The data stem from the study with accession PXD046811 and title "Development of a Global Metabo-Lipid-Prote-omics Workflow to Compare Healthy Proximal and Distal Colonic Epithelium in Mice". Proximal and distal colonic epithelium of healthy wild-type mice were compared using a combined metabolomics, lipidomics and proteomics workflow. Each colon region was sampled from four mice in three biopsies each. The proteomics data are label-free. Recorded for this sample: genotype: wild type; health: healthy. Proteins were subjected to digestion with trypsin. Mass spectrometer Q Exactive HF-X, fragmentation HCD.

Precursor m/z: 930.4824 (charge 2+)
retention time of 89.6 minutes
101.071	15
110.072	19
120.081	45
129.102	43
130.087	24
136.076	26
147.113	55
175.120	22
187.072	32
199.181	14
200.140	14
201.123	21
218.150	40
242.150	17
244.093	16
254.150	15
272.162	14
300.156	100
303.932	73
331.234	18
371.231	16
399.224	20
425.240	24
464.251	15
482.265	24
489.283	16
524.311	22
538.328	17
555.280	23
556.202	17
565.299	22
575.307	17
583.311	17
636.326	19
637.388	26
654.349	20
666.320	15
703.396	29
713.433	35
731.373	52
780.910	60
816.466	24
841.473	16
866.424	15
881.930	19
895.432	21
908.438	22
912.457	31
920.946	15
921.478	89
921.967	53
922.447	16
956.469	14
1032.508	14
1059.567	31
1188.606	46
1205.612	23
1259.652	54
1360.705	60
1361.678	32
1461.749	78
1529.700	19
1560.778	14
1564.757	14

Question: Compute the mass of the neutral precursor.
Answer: 1858.950 Da, where the mass equals 2 times (m/z − 1.00728).

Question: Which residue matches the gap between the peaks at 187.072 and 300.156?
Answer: The two peaks differ by 113.084; this matches leucine or isoleucine (L/I), residue mass 113.084.

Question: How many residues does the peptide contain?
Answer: 17 amino acid residues.

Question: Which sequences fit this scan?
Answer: EGIVTTAEQDIKEDIAK
Confidence: confident

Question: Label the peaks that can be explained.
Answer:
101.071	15 [Q immonium]
110.072	19 [?]
120.081	45 [?]
129.102	43 [y1-H2O]
130.087	24 [y1-NH3]
136.076	26 [?]
147.113	55 [y1]
175.120	22 [?]
187.072	32 [b2]
199.181	14 [?]
200.140	14 [y2-H2O]
201.123	21 [y2-NH3]
218.150	40 [y2]
242.150	17 [?]
244.093	16 [QD internal]
254.150	15 [?]
272.162	14 [a3]
300.156	100 [b3]
303.932	73 [?]
331.234	18 [y3]
371.231	16 [a4]
399.224	20 [b4]
425.240	24 [?]
464.251	15 [?]
482.265	24 [b5-H2O]
489.283	16 [?]
524.311	22 [?]
538.328	17 [?]
555.280	23 [?]
556.202	17 [?]
565.299	22 [?]
575.307	17 [y5]
583.311	17 [b6-H2O]
636.326	19 [?]
637.388	26 [?]
654.349	20 [b7-H2O]
666.320	15 [?]
703.396	29 [y6]
713.433	35 [?]
731.373	52 [y13²⁺]
780.910	60 [y14²⁺]
816.466	24 [?]
841.473	16 [?]
866.424	15 [?]
881.930	19 [?]
895.432	21 [?]
908.438	22 [?]
912.457	31 [?]
920.946	15 [?]
921.478	89 [parent-H2O²⁺]
921.967	53 [parent-NH3²⁺]
922.447	16 [?]
956.469	14 [?]
1032.508	14 [?]
1059.567	31 [y9]
1188.606	46 [y10]
1205.612	23 [?]
1259.652	54 [y11]
1360.705	60 [y12]
1361.678	32 [?]
1461.749	78 [y13]
1529.700	19 [?]
1560.778	14 [?]
1564.757	14 [?]

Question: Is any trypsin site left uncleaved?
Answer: 1 left uncut: after K12.

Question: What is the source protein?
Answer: Heat shock protein 75 kDa, mitochondrial (Trap1, Q9CQN1), residues 452 to 468.

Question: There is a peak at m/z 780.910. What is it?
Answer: That's y14²⁺ at m/z 780.910, in other words the last 14 residues (VTTAEQDIKEDIAK), charge 2+.

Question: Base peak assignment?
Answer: The peak at m/z 300.156 belongs to b3, i.e. the first 3 residues (EGI), charge 1+.